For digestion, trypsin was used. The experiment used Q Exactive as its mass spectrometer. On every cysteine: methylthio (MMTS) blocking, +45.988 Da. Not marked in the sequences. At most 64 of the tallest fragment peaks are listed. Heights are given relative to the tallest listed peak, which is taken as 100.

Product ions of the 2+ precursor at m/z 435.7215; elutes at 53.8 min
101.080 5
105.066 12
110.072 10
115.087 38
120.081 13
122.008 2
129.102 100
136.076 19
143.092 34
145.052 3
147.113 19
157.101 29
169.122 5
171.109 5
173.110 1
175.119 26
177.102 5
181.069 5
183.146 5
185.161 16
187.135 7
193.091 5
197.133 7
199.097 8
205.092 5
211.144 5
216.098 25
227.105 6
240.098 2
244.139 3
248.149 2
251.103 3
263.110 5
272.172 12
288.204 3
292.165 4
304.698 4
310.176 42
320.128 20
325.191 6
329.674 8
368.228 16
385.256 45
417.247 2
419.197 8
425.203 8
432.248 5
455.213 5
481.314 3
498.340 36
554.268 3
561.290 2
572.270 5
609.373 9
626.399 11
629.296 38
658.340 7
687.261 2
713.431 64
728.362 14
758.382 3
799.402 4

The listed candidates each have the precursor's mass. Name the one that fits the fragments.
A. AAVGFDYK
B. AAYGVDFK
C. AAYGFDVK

Option A.

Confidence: 99%
Assignments:
y1+ 147.113
y2+ 310.176
y3+ 425.203
y4+ 572.270
y5+ 629.296
y6+ 728.362
y7+ 799.402
y1-H2O+ 129.102
y2-H2O+ 292.165
a2+ 115.087
imm. F 120.081
imm. Y 136.076
Probably mixed in: GVSQLPLR/2 at m/z 435.26, with y1+ 175.119, y2+ 288.204, y3+ 385.256, y4+ 498.340, y5+ 626.399, y6+ 713.431